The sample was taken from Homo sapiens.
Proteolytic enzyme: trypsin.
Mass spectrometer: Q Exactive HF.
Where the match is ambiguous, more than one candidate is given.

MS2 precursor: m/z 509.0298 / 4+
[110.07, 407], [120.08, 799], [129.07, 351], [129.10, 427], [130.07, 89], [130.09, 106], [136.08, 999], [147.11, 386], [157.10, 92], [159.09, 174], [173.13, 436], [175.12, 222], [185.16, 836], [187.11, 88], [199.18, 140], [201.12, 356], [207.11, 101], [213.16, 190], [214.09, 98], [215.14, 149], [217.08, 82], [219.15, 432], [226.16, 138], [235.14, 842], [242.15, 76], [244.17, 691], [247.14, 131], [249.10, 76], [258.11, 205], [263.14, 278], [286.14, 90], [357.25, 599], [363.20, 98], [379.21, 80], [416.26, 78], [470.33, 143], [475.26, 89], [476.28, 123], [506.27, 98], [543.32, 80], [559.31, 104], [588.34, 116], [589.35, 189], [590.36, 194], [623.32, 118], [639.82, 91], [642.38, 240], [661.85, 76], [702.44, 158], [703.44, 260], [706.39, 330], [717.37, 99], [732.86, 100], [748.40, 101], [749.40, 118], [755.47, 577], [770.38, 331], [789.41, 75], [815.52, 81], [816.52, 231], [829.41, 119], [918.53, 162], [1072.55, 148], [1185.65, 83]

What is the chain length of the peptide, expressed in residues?
Number of residues: 17.

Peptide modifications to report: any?
No reportable modification.

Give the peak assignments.
147.11 y1 +K, 244.17 y2 +P, 357.25 y3 +L, 543.32 y4 +W, 1072.55 y8, 1185.65 y9 +I, 661.85 y10^2 +H, 213.16 b2 +IV, 129.10 y1-18, 130.09 y1-17, 226.16 y2-18, 717.37 y11-17^2, 185.16 a2, 258.11 internal GAE, 379.21 internal IQH, 110.07 imm(H), 136.08 imm(Y), 159.09 imm(W)

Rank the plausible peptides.
1. IVGAEIQHITYQHWLPK [99%]

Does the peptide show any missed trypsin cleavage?
It has none.

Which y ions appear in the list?
y1, y2, y3, y4, y8, y9 and y10.

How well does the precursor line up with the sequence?
By calculation the m/z is 509.0296, which means an error of +0.3 ppm.